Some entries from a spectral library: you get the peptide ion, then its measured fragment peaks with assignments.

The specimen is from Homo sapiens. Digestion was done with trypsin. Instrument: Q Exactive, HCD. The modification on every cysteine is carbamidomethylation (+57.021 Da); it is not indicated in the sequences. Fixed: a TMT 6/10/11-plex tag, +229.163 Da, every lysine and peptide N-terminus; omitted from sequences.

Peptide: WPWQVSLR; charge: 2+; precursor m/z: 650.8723
120.081|7
158.092|5 <y1-NH3>
159.092|7 <immonium W>
173.129|5
173.149|5
175.119|23 <y1>
175.156|3
176.160|5
186.153|4
188.160|8
201.124|4
229.167|3
230.170|100 <whole tag>
248.181|16
256.144|8
271.176|4 <y2-NH3>
284.139|15
288.203|3 <y2>
315.146|3
336.197|6
343.255|4
350.195|7
358.209|3 <y3-NH3>
376.276|4
388.255|24 <a1>
412.198|30 <int PWQ>
416.250|34 <b1>
456.338|4
474.305|4 <y4>
511.266|7 <int PWQV>
602.362|4 <y5>
699.382|11 <b3>
788.441|6 <y6>
827.441|12 <b4>
868.472|6 <y7-NH3>
885.495|63 <y7>
1071.576|9
1142.610|16
1143.612|29
1145.621|14
P(correct): 99%

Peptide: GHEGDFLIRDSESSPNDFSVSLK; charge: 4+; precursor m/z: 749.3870
120.081|41 <immonium F>
159.092|5
159.113|10
212.103|13 <int PN>
230.170|32 <whole tag>
235.107|5 <int FS>
248.181|12
287.192|5 <b1>
310.103|7
327.130|32 <int PND>
363.174|12 <b5++>
376.276|68 <y1>
422.711|7
424.251|8 <b2>
436.709|10 <b6++>
489.360|40 <y2>
493.250|6 <b7++>
553.294|7 <b3>
575.389|6
576.392|100 <y3>
675.460|19 <y4>
685.357|11 <b10++>
725.341|22 <b5>
762.493|26 <y5>
779.397|8
793.393|19 <b12++>
822.911|7
827.904|10 <b13-H2O++>
836.909|12 <b13++>
857.423|8
862.415|7 <y14-NH3++>
865.422|5
866.428|28
871.420|27 <b14-H2O++>
880.426|30 <b14++>
985.489|7 <b7>
985.975|10 <b16++>
1007.499|5
1043.486|32 <b17++>
1151.533|9 <b19-H2O++>
P(correct): 99%

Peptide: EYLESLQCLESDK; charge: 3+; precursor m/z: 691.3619
120.081|32
133.043|14 <immonium C(cam)>
173.129|13 <int SL-CO>
175.119|16
198.087|10
201.124|13 <int SL>
230.170|95 <whole tag>
242.150|12 <int LQ>
246.127|22
248.181|60
316.114|11
331.218|10 <a1>
359.213|24 <b1>
376.276|100 <y1>
417.216|14
491.304|26 <y2>
522.277|42 <b2>
560.363|10
578.336|77 <y3>
602.332|11
607.365|10 <a3>
635.361|53 <b3>
689.366|16 <y4-H2O>
707.378|66 <y4>
719.361|10 <y10++>
730.390|22
736.411|12 <a4>
764.404|81 <b4>
816.416|9
820.462|19 <y5>
823.442|10 <a5>
833.425|61 <b5-H2O>
851.435|95 <b5>
873.439|17
946.510|18 <b6-H2O>
958.503|27
964.520|20 <b6>
980.492|14 <y6>
1092.576|23 <b7>
1161.602|9
P(correct): 99%

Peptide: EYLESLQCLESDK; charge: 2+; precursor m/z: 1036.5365
138.055|19
173.150|6
176.160|7
188.160|9
204.087|8
230.170|100 <whole tag>
248.181|17
331.218|22 <a1>
359.213|54 <b1>
376.276|85 <y1>
473.328|5
491.303|8 <y2>
494.282|17 <a2>
522.276|49 <b2>
578.335|32 <y3>
607.364|11 <a3>
635.361|31 <b3>
707.377|16 <y4>
736.409|12 <a4>
764.404|36 <b4>
820.461|10 <y5>
833.424|13 <b5-H2O>
851.435|35 <b5>
946.511|11 <b6-H2O>
964.523|12 <b6>
980.493|16 <y6>
1027.529|5 <prec-H2O++>
1092.583|16 <b7>
1108.553|13 <y7>
1222.641|6
1224.608|6 <a8>
1252.606|7 <b8>
1308.672|14 <y9>
1365.686|6 <b9>
1438.706|8
1495.734|7
1551.796|5
1697.787|7
1914.938|10
1915.948|14
P(correct): 99%